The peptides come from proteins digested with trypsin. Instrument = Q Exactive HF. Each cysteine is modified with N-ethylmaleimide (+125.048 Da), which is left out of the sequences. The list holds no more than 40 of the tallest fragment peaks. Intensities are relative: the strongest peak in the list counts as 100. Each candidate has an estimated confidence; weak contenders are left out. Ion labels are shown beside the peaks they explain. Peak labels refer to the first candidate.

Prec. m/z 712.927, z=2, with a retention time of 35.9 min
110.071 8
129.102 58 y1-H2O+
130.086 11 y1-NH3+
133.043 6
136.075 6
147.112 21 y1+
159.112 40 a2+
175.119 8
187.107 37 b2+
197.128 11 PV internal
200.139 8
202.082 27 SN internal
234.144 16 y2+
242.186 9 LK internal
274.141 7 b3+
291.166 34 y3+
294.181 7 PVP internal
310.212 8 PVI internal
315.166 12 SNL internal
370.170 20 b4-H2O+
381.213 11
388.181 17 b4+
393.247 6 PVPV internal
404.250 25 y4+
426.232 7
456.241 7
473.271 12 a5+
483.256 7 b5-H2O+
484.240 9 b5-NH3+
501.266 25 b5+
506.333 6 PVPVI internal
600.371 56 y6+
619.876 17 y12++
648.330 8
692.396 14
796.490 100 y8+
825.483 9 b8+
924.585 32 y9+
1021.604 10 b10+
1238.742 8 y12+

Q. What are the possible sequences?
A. {"SVSNLKPVPVIGSK": "very strong"}

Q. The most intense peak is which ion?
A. Assignment for m/z 796.490: y8+, i.e. the last 8 residues (PVPVIGSK), charge 1+.

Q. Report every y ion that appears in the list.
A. y1, y2, y3, y4, y6, y8, y9 and y12.